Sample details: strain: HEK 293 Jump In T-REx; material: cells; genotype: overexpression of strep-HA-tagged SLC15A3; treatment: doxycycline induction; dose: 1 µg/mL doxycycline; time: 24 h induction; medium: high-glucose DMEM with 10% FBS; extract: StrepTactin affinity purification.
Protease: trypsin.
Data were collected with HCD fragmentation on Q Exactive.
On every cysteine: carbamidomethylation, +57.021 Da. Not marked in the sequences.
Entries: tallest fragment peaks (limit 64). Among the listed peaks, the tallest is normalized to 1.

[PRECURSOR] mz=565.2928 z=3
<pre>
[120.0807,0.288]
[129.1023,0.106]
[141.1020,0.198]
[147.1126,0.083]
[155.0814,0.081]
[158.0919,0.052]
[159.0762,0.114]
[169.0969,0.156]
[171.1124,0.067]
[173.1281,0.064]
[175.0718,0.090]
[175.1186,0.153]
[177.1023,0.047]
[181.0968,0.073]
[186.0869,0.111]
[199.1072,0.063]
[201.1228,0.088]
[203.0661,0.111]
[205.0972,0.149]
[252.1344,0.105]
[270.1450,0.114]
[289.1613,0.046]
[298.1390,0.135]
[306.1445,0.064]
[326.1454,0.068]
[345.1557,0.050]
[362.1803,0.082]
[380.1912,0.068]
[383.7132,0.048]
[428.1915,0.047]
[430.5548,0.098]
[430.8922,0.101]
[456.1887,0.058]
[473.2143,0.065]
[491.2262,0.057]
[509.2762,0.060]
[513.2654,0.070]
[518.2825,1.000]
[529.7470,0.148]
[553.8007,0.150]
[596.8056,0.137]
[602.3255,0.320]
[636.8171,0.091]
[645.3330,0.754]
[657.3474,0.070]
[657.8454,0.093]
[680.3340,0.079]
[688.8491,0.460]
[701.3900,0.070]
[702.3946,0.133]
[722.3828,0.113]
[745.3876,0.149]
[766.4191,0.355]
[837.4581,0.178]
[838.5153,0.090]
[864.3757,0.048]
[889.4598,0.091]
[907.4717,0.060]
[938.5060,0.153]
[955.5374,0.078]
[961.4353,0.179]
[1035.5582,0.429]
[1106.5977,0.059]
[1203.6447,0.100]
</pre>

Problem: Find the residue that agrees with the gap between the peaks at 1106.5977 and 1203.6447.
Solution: Spacing 97.0470 -> proline (P), residue mass 97.0528.

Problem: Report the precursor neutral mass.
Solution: 1692.857 Da, the result of (m/z minus 1.00728) times 3.

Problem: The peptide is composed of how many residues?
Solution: 17 residues in total.

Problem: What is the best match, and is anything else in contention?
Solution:
1) FGTGQPAPTAPRPPGDK | high

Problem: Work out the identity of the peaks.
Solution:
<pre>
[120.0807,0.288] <Imm-F>
[129.1023,0.106] <y1-H2O>
[141.1020,0.198] <internal-PA-CO>
[147.1126,0.083] <y1>
[155.0814,0.081] <internal-PG>
[158.0919,0.052] <internal-GQ-CO>
[159.0762,0.114] <internal-GT>
[169.0969,0.156] <internal-PA>
[171.1124,0.067] <internal-PT-CO>
[173.1281,0.064] <?>
[175.0718,0.090] <?>
[175.1186,0.153] <?>
[177.1023,0.047] <a2>
[181.0968,0.073] <internal-PT-H2O>
[186.0869,0.111] <internal-GQ>
[199.1072,0.063] <internal-PT>
[201.1228,0.088] <?>
[203.0661,0.111] <?>
[205.0972,0.149] <b2>
[252.1344,0.105] <internal-PPG>
[270.1450,0.114] <internal-APT>
[289.1613,0.046] <?>
[298.1390,0.135] <?>
[306.1445,0.064] <b3>
[326.1454,0.068] <?>
[345.1557,0.050] <b4-H2O>
[362.1803,0.082] <?>
[380.1912,0.068] <?>
[383.7132,0.048] <y7 2+>
[428.1915,0.047] <?>
[430.5548,0.098] <?>
[430.8922,0.101] <?>
[456.1887,0.058] <?>
[473.2143,0.065] <b5-H2O>
[491.2262,0.057] <b5>
[509.2762,0.060] <y10-H2O 2+>
[513.2654,0.070] <y5>
[518.2825,1.000] <y10 2+>
[529.7470,0.148] <?>
[553.8007,0.150] <y11 2+>
[596.8056,0.137] <?>
[602.3255,0.320] <y12 2+>
[636.8171,0.091] <?>
[645.3330,0.754] <?>
[657.3474,0.070] <y13-H2O 2+>
[657.8454,0.093] <y13-NH3 2+>
[680.3340,0.079] <?>
[688.8491,0.460] <?>
[701.3900,0.070] <?>
[702.3946,0.133] <?>
[722.3828,0.113] <?>
[745.3876,0.149] <y15 2+>
[766.4191,0.355] <y7>
[837.4581,0.178] <y8>
[838.5153,0.090] <?>
[864.3757,0.048] <?>
[889.4598,0.091] <?>
[907.4717,0.060] <?>
[938.5060,0.153] <y9>
[955.5374,0.078] <?>
[961.4353,0.179] <?>
[1035.5582,0.429] <y10>
[1106.5977,0.059] <y11>
[1203.6447,0.100] <y12>
</pre>